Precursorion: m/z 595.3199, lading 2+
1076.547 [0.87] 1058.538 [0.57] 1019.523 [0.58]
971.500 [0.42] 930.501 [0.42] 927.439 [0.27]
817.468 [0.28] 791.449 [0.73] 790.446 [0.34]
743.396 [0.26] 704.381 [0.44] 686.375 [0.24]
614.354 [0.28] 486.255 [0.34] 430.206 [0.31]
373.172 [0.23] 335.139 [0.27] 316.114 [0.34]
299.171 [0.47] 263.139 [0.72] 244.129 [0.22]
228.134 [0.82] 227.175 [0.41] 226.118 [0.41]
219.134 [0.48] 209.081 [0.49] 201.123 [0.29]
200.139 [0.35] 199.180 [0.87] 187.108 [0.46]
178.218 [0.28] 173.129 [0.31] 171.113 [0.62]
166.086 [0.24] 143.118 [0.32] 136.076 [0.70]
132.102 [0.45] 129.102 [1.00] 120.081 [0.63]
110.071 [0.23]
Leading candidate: LGSDIKLEDSL - firm
Backbone bonds with an ion: 7 of 10
Protein match: 3-ketoacyl-CoA thiolase, mitochondrial (ACAA2, P42765)
Protein positions: 138-148
Fragment ions: 1076.547 (y10); 171.113 (b2); 1019.523 (y9); 1058.538 (b10); 219.134 (y2); 132.102 (y1); 704.381 (y6); 971.500 (b9); 486.255 (b5); 143.118 (a2); 201.123 (y2-H2O); 817.468 (y7); 614.354 (b6); 686.375 (y6-H2O); 373.172 (b4)

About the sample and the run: Species: Homo sapiens. Digestion protocol: none (no protease). These are HCD spectra acquired on Orbitrap Fusion Lumos.